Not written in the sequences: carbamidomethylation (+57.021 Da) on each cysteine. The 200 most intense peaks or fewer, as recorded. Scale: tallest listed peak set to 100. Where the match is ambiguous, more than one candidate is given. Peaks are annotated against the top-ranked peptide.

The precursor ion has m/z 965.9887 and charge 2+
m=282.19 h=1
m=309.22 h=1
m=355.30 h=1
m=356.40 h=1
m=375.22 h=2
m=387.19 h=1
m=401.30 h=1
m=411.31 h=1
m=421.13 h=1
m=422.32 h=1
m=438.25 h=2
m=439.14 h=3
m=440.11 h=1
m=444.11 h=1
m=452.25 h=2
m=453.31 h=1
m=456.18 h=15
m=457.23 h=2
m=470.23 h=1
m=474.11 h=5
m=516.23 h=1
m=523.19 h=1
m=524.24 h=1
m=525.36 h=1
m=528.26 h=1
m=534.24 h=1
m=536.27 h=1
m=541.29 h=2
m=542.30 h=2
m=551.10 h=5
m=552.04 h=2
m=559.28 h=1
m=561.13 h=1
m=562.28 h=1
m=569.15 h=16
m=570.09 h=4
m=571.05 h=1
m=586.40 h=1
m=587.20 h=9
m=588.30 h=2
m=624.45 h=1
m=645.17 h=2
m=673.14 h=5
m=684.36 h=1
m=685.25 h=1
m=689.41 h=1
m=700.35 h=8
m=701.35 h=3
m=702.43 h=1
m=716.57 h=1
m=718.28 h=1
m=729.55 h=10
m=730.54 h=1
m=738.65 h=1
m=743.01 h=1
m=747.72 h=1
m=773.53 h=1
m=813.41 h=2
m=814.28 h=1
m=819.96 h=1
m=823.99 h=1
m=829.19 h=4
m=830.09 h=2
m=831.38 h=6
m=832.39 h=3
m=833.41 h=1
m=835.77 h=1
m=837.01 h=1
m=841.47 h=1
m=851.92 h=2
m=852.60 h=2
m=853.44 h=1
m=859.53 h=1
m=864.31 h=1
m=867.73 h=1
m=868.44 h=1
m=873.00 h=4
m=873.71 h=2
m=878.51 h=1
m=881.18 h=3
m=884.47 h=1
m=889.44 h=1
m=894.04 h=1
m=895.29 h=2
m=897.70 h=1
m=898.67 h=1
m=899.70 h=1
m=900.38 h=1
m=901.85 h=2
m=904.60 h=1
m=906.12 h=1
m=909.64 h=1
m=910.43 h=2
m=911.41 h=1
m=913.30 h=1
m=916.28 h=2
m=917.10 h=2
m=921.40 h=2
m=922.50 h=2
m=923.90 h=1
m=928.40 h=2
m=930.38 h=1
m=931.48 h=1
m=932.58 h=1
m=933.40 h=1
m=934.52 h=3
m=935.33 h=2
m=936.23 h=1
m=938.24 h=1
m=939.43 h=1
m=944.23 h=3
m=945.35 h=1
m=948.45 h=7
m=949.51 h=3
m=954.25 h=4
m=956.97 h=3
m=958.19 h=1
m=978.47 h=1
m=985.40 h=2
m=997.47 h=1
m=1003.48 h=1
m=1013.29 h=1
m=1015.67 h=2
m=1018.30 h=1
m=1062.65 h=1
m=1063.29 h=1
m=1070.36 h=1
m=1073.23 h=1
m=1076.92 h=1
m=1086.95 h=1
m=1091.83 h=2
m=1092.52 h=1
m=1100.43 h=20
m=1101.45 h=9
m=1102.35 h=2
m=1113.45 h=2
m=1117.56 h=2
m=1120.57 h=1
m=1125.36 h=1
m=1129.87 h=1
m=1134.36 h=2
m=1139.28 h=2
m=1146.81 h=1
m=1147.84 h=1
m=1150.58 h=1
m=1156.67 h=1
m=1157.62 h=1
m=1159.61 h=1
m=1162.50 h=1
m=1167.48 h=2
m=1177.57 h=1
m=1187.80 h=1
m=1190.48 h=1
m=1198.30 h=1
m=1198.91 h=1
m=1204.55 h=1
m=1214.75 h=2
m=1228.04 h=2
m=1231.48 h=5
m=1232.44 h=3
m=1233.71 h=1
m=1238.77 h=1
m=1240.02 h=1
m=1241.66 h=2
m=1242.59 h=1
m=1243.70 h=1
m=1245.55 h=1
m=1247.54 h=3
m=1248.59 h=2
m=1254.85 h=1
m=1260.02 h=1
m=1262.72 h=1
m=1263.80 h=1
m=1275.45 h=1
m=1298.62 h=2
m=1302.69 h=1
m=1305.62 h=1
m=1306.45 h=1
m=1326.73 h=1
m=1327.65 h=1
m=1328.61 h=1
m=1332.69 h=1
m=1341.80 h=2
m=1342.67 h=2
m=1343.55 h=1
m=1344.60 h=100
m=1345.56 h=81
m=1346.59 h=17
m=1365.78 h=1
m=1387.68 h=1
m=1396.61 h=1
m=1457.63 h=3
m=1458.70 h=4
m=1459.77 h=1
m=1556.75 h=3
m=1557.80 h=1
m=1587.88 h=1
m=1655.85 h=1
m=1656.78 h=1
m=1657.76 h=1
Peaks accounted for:
700.35  y6
916.28  y8
1100.43  y10
1247.54  y11
1344.60  y12
729.55  y13 2+
873.00  y16 2+
922.50  y17 2+
587.20  b6
831.38  b8
1231.48  b12
1556.75  b15
985.40  y9-H2O
569.15  b6-H2O
813.41  b8-H2O
456.18  y4-H2O or b5-H2O
956.97  precursor-H2O 2+
570.09  b6-H2O isotope
588.30  b6 isotope
701.35  y6 isotope
814.28  b8-H2O isotope
832.39  b8 isotope
1101.45  y10 isotope
1232.44  b12 isotope
1248.59  y11 isotope
1345.56  y12 isotope
1557.80  b15 isotope
Ranking:
#1 SVSAEIPFPSSEPEVVEK (prob. 98%)
Calculated mass: 1929.9571 Da
Error: +3.0 ppm
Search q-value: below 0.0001

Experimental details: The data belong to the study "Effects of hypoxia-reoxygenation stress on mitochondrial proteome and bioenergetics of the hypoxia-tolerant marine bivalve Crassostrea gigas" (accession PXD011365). This one is from Magallana gigas. The digesting enzyme was trypsin. The technique used to fragment the peptides was CID. MS2 resolution: low (0.5 m/z tolerance).